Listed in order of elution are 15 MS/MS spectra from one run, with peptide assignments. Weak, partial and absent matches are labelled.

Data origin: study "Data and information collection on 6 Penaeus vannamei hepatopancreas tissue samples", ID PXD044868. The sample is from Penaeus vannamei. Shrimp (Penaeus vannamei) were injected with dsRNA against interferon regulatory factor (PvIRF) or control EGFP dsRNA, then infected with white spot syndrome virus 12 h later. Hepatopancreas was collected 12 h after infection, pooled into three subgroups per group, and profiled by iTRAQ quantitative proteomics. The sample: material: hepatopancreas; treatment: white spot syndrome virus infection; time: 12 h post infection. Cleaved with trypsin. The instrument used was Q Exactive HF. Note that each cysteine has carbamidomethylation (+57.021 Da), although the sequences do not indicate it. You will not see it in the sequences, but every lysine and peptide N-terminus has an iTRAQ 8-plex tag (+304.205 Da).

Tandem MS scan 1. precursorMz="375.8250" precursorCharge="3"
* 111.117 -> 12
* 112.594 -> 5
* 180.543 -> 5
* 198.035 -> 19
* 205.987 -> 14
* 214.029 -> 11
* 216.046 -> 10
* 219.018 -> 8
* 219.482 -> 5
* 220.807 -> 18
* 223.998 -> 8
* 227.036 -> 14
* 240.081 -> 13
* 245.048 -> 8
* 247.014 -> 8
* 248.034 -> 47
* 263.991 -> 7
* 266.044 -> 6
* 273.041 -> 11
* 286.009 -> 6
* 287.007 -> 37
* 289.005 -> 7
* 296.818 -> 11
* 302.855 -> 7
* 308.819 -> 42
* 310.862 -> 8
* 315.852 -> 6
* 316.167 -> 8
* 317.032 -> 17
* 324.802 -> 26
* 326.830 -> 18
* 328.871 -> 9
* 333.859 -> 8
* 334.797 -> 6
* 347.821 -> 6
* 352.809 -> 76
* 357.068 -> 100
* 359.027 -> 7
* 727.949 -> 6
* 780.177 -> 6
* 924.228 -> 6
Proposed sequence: no reliable match
Neutral mass: 1124.453 Da

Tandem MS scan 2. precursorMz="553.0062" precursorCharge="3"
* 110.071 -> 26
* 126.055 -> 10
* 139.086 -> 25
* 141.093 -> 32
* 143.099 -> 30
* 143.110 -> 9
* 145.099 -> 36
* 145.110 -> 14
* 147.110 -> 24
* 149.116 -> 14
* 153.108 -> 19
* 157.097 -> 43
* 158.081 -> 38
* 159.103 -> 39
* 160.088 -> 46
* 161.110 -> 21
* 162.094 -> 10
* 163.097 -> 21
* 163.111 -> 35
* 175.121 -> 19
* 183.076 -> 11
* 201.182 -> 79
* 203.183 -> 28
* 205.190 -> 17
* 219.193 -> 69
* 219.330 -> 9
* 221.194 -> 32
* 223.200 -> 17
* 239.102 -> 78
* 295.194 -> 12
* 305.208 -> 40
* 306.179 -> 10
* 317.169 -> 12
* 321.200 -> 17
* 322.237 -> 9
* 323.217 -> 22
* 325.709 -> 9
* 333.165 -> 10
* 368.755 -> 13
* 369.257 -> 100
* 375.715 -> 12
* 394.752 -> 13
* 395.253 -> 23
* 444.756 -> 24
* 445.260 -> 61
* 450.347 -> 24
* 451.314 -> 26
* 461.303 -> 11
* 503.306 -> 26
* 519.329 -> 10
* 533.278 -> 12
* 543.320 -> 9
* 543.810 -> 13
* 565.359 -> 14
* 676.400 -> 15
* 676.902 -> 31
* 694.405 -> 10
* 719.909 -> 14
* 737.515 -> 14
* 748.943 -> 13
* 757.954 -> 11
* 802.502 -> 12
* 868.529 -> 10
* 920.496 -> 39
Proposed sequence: KPEEGGK (0.40)
Neutral mass: 1655.997 Da
Fragment ions:
m/z 369.257: b1 2+
m/z 451.314: y1
m/z 565.359: y3
m/z 676.400: y4-H2O
m/z 694.405: y4
m/z 737.515: b1
m/z 920.496: y6

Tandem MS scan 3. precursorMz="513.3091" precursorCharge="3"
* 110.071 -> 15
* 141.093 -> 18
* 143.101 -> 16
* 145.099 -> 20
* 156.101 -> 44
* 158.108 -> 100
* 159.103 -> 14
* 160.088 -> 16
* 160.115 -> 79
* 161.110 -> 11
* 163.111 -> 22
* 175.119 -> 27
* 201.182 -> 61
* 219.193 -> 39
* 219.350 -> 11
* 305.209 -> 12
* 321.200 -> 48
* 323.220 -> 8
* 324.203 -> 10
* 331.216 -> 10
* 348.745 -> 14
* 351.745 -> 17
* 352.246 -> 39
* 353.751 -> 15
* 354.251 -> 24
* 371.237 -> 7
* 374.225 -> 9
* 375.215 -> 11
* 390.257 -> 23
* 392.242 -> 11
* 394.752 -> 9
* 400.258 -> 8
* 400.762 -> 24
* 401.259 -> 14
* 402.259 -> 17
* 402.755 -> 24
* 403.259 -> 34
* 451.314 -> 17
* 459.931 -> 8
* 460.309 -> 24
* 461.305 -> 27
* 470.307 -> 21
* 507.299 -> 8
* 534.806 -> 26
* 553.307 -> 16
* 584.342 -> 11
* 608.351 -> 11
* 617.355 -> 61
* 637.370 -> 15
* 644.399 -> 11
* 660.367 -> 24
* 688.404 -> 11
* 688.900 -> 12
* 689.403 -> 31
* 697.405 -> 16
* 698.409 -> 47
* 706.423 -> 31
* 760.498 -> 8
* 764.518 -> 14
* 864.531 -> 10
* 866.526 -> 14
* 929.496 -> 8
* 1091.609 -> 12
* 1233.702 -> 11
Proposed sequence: SKEDVPVR (0.20); alternatively SLRPEAEK (0.15)
The evidence is split between these peptides.
Neutral mass: 1536.905 Da
Fragment ions (top candidate):
m/z 175.119: y1
m/z 305.209: intact tag
m/z 371.237: y3
m/z 392.242: b1
m/z 470.307: y4
m/z 507.299: prec-H2O 3+
m/z 534.806: b4 2+
m/z 584.342: b5 2+

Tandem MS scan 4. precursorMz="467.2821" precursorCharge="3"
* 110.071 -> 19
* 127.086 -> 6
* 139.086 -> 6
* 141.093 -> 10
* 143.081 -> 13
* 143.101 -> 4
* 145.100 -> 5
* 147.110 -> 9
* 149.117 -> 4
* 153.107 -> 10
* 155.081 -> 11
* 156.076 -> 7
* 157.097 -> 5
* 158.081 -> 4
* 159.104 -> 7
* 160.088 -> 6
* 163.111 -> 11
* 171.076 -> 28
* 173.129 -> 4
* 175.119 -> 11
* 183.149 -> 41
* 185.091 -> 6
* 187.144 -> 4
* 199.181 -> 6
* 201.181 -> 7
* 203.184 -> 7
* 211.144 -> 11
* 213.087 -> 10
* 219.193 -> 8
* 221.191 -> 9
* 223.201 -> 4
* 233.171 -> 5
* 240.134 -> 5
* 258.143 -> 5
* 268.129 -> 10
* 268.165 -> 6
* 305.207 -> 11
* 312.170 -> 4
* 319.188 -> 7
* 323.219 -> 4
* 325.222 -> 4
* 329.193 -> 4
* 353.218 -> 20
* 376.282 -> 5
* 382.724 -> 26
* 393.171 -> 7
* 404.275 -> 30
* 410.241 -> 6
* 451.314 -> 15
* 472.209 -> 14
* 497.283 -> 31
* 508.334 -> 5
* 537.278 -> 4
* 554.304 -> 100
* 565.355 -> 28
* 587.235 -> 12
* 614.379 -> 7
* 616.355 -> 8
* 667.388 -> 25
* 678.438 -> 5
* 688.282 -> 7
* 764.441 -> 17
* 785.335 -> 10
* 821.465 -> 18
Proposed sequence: unidentified
Neutral mass: 1398.824 Da

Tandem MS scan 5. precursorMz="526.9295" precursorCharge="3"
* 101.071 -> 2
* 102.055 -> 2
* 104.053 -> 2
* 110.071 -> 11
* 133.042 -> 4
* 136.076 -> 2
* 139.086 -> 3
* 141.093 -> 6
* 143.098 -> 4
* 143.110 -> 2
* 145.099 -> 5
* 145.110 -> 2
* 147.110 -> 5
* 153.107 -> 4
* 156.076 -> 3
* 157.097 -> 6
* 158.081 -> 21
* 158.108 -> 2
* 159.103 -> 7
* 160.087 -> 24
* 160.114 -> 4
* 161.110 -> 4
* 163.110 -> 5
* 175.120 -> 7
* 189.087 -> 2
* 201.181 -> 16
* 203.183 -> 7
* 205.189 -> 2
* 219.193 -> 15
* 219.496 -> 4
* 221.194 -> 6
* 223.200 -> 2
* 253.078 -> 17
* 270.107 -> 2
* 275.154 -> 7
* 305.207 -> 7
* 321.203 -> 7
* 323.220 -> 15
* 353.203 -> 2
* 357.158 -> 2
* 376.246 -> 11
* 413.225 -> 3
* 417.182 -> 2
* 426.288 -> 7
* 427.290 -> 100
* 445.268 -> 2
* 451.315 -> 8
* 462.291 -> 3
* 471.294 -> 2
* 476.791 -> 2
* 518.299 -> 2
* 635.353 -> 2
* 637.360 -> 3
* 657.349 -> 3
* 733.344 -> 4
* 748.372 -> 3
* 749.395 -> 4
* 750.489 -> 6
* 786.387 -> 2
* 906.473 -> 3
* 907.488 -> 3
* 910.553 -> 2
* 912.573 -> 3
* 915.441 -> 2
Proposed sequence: ACQEEMLTHR (0.70)
Neutral mass: 1577.767 Da
Fragment ions:
m/z 101.071: Imm-Q
m/z 102.055: Imm-E
m/z 104.053: Imm-M
m/z 110.071: Imm-H
m/z 133.042: Imm-C(cam)
m/z 175.120: y1
m/z 376.246: b1
m/z 413.225: y3
m/z 657.349: y5
m/z 786.387: y6
m/z 915.441: y7

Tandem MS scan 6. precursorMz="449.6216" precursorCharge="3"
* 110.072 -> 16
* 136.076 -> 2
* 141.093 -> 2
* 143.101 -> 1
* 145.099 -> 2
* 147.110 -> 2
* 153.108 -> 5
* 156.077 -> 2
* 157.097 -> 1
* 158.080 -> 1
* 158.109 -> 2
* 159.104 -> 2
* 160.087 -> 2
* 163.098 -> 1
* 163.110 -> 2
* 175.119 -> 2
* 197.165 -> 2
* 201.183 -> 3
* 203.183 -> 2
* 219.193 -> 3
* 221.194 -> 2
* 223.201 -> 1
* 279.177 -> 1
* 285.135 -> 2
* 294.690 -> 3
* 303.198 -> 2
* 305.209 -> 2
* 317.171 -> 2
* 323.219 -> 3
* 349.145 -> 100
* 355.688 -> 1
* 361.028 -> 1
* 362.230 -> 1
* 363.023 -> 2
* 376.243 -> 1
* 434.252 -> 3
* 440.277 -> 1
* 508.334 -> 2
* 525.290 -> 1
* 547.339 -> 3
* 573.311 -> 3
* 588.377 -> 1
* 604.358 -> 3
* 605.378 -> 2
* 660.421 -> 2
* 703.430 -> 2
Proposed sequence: ELLVRTRR (0.60)
Neutral mass: 1345.843 Da
Fragment ions:
m/z 175.119: y1
m/z 294.690: y4 2+
m/z 305.209: y7 3+
m/z 434.252: b1
m/z 547.339: b2
m/z 588.377: y4
m/z 660.421: b3

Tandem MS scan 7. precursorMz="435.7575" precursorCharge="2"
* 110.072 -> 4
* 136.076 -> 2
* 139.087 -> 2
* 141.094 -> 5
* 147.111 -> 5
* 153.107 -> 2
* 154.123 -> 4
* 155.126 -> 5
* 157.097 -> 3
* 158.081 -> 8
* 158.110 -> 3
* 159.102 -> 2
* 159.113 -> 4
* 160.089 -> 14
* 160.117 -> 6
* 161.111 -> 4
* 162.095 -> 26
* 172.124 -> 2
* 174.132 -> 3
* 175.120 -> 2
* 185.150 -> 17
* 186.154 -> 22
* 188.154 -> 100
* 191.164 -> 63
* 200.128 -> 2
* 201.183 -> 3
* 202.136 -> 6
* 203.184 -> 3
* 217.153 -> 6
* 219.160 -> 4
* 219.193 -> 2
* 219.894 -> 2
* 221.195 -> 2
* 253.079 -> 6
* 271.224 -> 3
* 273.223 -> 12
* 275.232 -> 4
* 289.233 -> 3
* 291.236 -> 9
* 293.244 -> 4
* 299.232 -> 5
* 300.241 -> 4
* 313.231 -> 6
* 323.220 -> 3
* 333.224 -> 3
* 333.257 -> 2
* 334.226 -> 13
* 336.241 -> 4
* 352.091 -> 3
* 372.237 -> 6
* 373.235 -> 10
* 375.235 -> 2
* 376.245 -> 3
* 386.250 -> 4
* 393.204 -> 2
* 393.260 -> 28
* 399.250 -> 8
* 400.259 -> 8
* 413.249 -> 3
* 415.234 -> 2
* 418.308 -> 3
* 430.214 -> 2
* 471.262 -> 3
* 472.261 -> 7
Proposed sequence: no peptide assigned
Neutral mass: 869.500 Da

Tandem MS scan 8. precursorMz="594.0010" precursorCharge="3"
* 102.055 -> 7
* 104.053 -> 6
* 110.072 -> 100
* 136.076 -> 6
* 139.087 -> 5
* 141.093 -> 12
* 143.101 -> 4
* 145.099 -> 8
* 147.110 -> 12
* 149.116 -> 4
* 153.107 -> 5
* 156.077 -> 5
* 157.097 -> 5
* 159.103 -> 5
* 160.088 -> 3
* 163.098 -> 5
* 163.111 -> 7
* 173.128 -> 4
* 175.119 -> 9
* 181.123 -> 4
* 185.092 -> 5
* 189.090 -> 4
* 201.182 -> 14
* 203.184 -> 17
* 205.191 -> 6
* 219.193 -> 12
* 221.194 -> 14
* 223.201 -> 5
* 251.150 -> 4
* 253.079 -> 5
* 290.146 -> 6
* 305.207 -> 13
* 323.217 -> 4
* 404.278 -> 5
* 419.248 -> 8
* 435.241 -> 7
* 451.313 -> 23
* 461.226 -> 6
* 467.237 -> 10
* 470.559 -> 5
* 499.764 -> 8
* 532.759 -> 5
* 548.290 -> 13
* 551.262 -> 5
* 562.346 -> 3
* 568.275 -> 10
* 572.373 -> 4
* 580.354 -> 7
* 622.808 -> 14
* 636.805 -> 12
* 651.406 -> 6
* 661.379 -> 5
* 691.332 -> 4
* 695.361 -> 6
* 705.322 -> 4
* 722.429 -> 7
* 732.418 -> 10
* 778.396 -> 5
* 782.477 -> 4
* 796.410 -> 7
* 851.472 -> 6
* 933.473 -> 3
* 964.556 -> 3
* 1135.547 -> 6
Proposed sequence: LNEAHEMSLK (0.50)
Neutral mass: 1778.981 Da
Fragment ions:
m/z 102.055: Imm-E
m/z 104.053: Imm-M
m/z 110.072: Imm-H
m/z 435.241: b5 2+
m/z 451.313: y1
m/z 499.764: b6 2+
m/z 661.379: b3
m/z 732.418: b4
m/z 782.477: y4
m/z 851.472: b5-H2O

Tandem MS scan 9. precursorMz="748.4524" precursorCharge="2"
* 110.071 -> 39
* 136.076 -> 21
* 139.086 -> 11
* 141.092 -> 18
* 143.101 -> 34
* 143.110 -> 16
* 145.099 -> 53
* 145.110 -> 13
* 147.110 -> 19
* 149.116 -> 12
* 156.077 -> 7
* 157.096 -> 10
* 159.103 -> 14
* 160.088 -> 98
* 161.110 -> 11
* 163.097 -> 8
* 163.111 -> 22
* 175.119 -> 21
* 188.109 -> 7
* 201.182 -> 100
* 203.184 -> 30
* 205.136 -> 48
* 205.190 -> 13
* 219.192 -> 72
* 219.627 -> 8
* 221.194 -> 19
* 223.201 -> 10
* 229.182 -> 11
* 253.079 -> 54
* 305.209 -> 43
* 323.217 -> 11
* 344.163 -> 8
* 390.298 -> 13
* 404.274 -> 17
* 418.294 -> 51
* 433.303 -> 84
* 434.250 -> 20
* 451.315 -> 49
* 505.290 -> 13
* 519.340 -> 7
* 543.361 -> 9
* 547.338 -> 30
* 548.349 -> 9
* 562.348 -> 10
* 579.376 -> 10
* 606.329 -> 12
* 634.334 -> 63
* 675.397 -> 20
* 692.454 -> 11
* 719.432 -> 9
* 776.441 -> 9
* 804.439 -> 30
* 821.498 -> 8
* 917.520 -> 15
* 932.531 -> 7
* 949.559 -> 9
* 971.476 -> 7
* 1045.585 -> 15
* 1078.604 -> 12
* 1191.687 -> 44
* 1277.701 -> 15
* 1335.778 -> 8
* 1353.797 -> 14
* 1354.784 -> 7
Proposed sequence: LEQELQK (0.95)
PTMs: only the fixed ones
Precursor error: +2.4 ppm
Backbone bonds with an ion: 6 of 6
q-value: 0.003
Neutral mass: 1494.890 Da
Fragment ions:
m/z 390.298: a1
m/z 418.294: b1
m/z 451.315: y1
m/z 519.340: a2
m/z 547.338: b2
m/z 562.348: y2-NH3
m/z 579.376: y2
m/z 675.397: b3
m/z 692.454: y3
m/z 776.441: a4
m/z 804.439: b4
m/z 821.498: y4
m/z 917.520: b5
m/z 932.531: y5-NH3
m/z 949.559: y5
m/z 1045.585: b6
m/z 1078.604: y6

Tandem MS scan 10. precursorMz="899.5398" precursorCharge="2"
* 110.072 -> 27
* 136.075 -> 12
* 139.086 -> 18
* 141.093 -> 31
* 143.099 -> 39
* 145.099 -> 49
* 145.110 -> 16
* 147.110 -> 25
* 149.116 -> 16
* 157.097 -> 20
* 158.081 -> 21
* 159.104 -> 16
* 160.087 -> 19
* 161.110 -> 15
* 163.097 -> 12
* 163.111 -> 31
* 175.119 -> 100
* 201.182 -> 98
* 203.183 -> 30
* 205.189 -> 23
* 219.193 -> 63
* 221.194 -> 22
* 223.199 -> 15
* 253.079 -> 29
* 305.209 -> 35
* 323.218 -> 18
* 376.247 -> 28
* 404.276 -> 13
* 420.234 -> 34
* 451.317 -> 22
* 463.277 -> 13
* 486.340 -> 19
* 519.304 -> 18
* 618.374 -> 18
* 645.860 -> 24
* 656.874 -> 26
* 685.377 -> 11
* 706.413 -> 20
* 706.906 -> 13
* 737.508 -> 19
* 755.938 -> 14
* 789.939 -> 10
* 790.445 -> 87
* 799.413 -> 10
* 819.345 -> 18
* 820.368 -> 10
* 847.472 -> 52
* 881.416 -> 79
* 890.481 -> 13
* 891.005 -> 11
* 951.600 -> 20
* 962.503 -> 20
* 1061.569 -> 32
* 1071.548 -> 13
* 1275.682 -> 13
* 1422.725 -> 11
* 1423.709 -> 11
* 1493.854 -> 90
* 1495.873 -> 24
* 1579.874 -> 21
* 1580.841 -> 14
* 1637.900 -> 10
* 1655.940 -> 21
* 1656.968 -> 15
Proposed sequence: KVDMTEVVLR (0.90)
PTMs: only the fixed ones
Precursor error: +0.4 ppm
Backbone bonds with an ion: 7 of 9
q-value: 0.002
Neutral mass: 1797.065 Da
Fragment ions:
m/z 175.119: y1
m/z 486.340: y4
m/z 656.874: b6 2+
m/z 706.413: b7 2+
m/z 737.508: b1
m/z 755.938: b8 2+
m/z 847.472: y7
m/z 951.600: b3
m/z 962.503: y8
m/z 1061.569: y9
m/z 1493.854: b8-NH3

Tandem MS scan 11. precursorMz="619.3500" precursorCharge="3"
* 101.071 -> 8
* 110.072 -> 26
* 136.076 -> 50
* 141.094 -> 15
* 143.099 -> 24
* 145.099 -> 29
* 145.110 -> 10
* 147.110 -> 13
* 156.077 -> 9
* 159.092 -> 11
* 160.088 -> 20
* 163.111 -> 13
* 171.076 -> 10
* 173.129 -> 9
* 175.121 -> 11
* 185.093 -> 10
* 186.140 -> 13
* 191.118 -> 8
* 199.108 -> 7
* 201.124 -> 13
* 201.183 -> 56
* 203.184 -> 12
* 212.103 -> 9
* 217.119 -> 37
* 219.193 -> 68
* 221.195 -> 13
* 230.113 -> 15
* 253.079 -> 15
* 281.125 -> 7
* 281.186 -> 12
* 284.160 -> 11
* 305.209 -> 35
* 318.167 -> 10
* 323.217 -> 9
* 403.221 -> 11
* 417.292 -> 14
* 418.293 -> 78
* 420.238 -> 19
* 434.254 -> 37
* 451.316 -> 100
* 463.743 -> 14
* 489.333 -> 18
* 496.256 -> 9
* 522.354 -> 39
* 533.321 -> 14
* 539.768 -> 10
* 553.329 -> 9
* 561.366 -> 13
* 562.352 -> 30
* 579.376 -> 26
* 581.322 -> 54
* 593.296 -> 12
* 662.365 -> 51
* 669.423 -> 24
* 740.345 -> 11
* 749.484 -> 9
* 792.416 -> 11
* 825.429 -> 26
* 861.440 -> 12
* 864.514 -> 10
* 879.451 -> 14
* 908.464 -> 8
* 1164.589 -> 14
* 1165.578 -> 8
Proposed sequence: EFPNSLDGIQK (0.99)
PTMs: only the fixed ones
Precursor error: -1.0 ppm
Backbone bonds with an ion: 9 of 10
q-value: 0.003
Neutral mass: 1855.028 Da
Fragment ions:
m/z 101.071: Imm-Q
m/z 434.254: b1
m/z 451.316: y1
m/z 553.329: a2
m/z 561.366: y2-H2O
m/z 562.352: y2-NH3
m/z 579.376: y2
m/z 581.322: b2
m/z 749.484: y4
m/z 792.416: b4
m/z 861.440: b5-H2O
m/z 864.514: y5
m/z 879.451: b5
m/z 1164.589: b8

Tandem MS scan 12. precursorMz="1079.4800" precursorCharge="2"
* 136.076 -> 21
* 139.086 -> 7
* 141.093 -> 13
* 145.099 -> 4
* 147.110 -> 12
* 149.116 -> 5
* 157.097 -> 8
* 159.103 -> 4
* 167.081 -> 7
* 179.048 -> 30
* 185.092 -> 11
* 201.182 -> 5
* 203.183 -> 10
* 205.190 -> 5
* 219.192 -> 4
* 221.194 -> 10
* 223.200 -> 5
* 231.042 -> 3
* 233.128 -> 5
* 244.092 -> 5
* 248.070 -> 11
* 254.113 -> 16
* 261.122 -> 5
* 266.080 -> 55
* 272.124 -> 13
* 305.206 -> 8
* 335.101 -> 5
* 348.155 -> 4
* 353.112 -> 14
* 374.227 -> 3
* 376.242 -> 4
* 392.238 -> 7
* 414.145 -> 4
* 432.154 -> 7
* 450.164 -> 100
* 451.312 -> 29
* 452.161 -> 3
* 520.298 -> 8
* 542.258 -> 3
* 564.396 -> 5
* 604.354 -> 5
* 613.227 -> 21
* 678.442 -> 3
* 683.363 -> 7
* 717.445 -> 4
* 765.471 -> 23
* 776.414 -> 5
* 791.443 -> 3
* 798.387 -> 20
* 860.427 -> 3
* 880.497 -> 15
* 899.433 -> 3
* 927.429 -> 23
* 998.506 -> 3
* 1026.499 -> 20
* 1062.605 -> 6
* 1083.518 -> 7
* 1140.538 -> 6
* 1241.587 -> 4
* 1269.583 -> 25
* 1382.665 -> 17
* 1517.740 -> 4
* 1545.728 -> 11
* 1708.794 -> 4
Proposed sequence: no peptide assigned
Neutral mass: 2156.945 Da

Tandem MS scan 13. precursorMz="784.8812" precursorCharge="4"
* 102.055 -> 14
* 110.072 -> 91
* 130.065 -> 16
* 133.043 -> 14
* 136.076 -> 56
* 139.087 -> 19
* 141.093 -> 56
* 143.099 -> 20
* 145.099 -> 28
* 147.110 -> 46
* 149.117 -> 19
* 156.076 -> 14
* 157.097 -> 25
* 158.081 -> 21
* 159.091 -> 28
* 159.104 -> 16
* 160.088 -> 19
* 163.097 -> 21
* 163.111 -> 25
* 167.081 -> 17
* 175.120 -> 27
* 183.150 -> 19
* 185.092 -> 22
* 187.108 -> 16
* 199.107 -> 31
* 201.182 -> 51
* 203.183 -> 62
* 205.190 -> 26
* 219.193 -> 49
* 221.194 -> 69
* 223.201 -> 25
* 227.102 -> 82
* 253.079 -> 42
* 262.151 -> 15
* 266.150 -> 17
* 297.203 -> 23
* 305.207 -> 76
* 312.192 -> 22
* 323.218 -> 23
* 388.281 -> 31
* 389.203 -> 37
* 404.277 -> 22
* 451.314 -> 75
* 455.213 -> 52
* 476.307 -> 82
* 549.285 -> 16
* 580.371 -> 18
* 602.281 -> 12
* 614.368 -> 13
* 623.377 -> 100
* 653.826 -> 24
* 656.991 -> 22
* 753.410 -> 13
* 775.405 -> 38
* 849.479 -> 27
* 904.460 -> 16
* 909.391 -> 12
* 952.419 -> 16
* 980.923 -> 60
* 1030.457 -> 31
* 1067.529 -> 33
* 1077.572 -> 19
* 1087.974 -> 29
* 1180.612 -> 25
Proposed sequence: not identified
Neutral mass: 3135.496 Da

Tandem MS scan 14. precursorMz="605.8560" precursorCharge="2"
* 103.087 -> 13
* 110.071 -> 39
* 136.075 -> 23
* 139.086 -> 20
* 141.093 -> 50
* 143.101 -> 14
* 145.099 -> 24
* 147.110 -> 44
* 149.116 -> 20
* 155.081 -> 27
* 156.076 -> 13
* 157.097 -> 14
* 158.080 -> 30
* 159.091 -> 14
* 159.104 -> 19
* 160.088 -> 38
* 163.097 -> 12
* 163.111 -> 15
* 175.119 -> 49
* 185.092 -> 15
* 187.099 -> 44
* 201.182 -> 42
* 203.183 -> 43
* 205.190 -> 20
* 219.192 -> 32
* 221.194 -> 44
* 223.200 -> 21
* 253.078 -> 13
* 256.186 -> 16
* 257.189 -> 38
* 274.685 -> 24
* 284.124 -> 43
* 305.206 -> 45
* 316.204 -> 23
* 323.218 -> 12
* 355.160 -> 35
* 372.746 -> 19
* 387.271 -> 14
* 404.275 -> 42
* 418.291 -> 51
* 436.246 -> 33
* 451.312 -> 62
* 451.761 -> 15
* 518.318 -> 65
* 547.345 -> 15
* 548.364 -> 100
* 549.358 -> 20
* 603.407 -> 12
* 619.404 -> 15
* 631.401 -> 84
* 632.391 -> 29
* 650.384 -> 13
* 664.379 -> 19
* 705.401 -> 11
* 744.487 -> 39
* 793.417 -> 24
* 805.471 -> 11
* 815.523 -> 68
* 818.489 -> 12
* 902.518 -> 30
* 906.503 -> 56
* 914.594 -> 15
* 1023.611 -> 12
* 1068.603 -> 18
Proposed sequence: LETGLFAR (0.70)
Neutral mass: 1209.697 Da
Fragment ions:
m/z 175.119: y1
m/z 418.291: b1
m/z 547.345: b2
m/z 664.379: y6
m/z 705.401: b4
m/z 793.417: y7
m/z 818.489: b5

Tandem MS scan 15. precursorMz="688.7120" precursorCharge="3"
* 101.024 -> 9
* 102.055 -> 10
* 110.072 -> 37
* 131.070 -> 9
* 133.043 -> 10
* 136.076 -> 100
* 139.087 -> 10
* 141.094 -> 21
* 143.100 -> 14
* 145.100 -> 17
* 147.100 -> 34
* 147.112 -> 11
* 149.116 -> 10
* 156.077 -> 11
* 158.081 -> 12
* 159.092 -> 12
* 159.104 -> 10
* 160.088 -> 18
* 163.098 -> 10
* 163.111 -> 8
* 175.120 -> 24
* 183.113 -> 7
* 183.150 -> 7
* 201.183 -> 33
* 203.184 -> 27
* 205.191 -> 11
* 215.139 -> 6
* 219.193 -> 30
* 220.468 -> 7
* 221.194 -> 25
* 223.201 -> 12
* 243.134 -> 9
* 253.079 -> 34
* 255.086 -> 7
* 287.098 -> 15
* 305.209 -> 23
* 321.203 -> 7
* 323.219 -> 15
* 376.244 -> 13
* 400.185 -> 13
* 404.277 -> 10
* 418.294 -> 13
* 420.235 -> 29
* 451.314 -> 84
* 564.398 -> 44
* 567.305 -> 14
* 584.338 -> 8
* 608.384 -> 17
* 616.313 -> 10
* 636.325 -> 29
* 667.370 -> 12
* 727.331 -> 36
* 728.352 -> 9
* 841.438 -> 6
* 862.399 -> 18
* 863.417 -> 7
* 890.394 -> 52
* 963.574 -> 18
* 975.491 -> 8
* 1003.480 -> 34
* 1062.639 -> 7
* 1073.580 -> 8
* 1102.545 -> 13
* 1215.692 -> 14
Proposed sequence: DFCYLVNGNLLK (0.90)
PTMs: only the fixed ones
Precursor error: -9.4 ppm
Backbone bonds with an ion: 8 of 11
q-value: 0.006
Neutral mass: 2063.114 Da
Fragment ions:
m/z 133.043: Imm-C(cam)
m/z 136.076: Imm-Y
m/z 305.209: intact tag
m/z 420.235: b1
m/z 451.314: y1
m/z 564.398: y2
m/z 567.305: b2
m/z 727.331: b3
m/z 862.399: a4
m/z 890.394: b4
m/z 1003.480: b5
m/z 1102.545: b6